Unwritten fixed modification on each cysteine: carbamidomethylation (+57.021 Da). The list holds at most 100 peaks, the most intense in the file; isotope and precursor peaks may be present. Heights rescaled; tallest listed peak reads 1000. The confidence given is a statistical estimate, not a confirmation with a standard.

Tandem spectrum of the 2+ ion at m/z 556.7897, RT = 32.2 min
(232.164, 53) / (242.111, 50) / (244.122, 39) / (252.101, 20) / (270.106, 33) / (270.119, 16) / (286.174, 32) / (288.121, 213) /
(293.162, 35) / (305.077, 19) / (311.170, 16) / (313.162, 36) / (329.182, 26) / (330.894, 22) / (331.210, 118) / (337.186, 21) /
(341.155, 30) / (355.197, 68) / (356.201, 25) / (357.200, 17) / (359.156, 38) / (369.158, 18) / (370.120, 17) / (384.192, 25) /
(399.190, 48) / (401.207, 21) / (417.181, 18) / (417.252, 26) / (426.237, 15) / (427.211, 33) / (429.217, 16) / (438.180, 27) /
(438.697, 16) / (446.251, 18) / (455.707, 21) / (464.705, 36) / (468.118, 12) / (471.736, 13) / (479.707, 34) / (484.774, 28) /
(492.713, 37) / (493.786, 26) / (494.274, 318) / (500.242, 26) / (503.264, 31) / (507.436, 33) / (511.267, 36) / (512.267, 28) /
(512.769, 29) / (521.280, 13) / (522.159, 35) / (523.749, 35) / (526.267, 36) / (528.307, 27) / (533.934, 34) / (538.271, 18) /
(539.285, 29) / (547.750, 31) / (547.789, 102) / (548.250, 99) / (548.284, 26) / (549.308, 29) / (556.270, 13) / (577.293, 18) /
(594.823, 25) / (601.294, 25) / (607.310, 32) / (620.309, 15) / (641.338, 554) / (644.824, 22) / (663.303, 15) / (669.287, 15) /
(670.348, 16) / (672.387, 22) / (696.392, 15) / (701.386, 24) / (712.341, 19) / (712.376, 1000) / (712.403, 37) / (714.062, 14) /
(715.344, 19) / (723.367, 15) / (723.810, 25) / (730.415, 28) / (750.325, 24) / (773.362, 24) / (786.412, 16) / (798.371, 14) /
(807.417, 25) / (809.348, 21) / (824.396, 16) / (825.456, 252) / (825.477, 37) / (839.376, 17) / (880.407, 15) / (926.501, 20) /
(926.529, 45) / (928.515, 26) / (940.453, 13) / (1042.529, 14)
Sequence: ADTIAFYGVR
Posterior probability: 99%
Alternatives: -
Mods: none
Error: -1.2 ppm
Bond coverage: 7 of 9
Protein's organism: Caulobacter vibrioides
Observed mass: 1111.565 Da
Peak annotations: 270.11 b3-H2O; 288.12 b3; 331.21 y3; 401.21 b4; 494.27 y4; 512.77 y9-NH3++; 521.28 y9++; 547.79 parent-H2O++; 601.29 b6-H2O; 641.34 y5; 712.38 y6; 825.46 y7; 926.50 y8

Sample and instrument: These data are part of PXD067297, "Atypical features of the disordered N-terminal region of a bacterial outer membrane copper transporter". The sample originates from Caulobacter vibrioides NA1000. Sample conditions: strain: NA1000; medium: PYE. Protease: trypsin. The experiment used timsTOF Pro as its mass spectrometer.